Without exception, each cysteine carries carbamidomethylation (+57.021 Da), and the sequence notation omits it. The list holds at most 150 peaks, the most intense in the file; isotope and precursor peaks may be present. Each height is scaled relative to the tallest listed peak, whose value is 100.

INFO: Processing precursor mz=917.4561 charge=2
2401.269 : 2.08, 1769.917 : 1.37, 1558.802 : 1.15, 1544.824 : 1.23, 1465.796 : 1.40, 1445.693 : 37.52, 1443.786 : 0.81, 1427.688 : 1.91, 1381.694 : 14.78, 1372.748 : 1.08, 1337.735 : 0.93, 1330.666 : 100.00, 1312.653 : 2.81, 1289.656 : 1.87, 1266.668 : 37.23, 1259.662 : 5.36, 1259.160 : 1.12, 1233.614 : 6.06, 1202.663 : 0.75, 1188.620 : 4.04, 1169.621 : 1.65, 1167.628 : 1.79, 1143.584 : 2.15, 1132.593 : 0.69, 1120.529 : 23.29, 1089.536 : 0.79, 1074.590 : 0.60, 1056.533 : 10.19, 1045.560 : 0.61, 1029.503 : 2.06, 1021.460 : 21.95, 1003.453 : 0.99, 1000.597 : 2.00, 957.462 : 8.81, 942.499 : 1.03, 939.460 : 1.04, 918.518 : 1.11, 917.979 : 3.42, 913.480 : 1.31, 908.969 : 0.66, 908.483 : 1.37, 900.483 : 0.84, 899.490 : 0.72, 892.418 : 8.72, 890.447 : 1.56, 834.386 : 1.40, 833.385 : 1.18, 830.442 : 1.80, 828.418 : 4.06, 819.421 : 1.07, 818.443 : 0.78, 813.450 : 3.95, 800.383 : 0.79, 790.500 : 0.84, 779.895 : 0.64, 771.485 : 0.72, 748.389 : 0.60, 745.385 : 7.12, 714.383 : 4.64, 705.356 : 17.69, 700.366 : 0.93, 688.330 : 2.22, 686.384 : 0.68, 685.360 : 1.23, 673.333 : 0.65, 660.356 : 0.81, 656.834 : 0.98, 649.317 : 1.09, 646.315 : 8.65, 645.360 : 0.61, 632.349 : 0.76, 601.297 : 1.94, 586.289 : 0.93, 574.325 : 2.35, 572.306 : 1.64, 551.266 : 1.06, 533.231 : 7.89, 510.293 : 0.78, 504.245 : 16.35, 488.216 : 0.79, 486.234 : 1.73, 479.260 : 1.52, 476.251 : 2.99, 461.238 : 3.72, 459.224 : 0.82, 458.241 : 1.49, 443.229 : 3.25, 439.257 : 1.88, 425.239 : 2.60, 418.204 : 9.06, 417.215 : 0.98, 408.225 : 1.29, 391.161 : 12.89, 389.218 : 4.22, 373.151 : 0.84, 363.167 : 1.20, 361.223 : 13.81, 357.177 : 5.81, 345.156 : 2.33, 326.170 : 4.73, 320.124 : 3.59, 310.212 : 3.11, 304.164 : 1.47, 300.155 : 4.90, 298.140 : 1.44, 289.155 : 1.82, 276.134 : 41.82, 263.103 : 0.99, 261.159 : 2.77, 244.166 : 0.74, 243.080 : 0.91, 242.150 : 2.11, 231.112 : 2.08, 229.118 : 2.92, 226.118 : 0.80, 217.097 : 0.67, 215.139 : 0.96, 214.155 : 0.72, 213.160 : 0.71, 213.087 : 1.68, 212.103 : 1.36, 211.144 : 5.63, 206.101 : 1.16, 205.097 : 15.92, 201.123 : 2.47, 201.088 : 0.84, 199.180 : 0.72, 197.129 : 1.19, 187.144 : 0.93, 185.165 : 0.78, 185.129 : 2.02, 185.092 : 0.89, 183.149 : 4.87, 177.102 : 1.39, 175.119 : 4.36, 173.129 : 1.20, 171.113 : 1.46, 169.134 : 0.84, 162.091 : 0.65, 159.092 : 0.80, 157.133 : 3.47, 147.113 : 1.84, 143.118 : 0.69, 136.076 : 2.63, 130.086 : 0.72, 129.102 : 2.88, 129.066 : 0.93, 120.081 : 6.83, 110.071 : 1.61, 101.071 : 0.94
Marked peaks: 1330.67 y11+; 276.13 b3+; 1445.69 y12+; 1266.67 y11-CH4SO+; 1120.53 y9+; 1021.46 y8+; 504.25 b5+; 205.10 b2+; 1381.69 y12-CH4SO+; 361.22 a4+; 1056.53 y9-CH4SO+; 418.20 y3+; 957.46 y8-CH4SO+; 892.42 y7+; 646.32 y5+; 533.23 y4+; 745.39 y6+; 120.08 immonium F; 1233.61 y10+; 357.18 internal GAID; 211.14 internal PI; 300.16 internal AID; 183.15 internal PI-CO; 326.17 internal IDP; 714.38 b7+; 175.12 y1+; 389.22 b4+; 828.42 y7-CH4SO+; 813.45 b8+; 157.13 internal AI-CO; 310.21 internal PIV; 476.25 a5+; 229.12 internal ID; 1312.65 y11-H2O+; 425.24 internal DPIV; 201.12 internal ID-CO; 242.15 internal GAI; 185.13 internal AI; 601.30 b6+; 1427.69 y12-H2O+; 439.26 internal IDPI; 486.23 b5-H2O+; 213.09 internal DP; 1169.62 y10-CH4SO+; 304.16 y2+; 177.10 a2+; 685.36 internal PIVEM[+15.9949]V; 206.10 b2+ iso1; 942.50 b9+; 1003.45 y8-H2O+; 656.83 y11-H2O++; 101.07 internal GA-CO; 586.29 internal PIVEM[+15.9949]; 129.07 internal GA; 185.09 internal DP-CO; 1089.54 b10+; 185.17 internal IV-CO; 213.16 internal IV; 686.38 a7+; 779.90 y13++
Matches:
1. FGAIDPIVEM[+15.9949]VIDNER (99%)
Mods: oxidation on M10
Backbone bonds with an ion: 14 of 15
Precursor neutral mass: 1832.898 Da

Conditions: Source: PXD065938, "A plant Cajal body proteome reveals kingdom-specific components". Origin (species): Nicotiana benthamiana. The proteins underwent trypsin digestion. Fragments with a clear isotope pattern were recalculated as singly charged ions.